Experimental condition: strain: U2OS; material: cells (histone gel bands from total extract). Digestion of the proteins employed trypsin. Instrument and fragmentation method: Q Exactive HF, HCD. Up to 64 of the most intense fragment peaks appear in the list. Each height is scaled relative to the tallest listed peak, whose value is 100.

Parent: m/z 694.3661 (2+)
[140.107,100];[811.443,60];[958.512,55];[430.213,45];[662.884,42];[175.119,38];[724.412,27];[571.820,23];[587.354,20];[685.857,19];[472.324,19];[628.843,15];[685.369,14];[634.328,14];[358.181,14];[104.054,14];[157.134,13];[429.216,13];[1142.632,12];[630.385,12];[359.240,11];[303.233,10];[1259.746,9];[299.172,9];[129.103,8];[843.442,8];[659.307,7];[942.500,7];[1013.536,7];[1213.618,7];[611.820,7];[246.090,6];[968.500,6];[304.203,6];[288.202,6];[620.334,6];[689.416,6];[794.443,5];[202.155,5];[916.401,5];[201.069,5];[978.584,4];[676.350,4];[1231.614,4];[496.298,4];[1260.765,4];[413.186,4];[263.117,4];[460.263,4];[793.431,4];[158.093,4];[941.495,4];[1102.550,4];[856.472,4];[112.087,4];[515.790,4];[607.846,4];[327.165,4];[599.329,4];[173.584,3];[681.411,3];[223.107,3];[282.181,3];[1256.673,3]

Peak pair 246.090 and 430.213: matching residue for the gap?
Gap: 184.123 | Match: lysine (K) with propionylation | Residue mass: 184.121

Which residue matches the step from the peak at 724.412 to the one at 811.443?
Gap: 87.031 | Match: serine (S) | Residue mass: 87.032

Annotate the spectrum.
{"y1": 175.119, "y2": 359.240, "y3": 472.324, "y4": 587.354, "y5": 724.412, "y6": 811.443, "y7": 958.512, "y8": 1142.632, "y8++": 571.820, "y9": 1256.673, "y9++": 628.843, "b2": 246.090, "b3": 430.213, "b7": 916.401, "y1-NH3": 158.093, "y6-H2O": 793.431, "y9-NH3++": 620.334, "b3-NH3": 413.186, "int. NK(prop)": 299.172, "M immonium": 104.054, "R-NH3 immonium": 112.087}

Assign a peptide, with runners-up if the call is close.
MNK(prop)FSHDLK(prop)R
Conf.: highly likely, 90%

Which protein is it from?
DNA replication licensing factor MCM2 (MCM2, P49736), residues 888 to 897.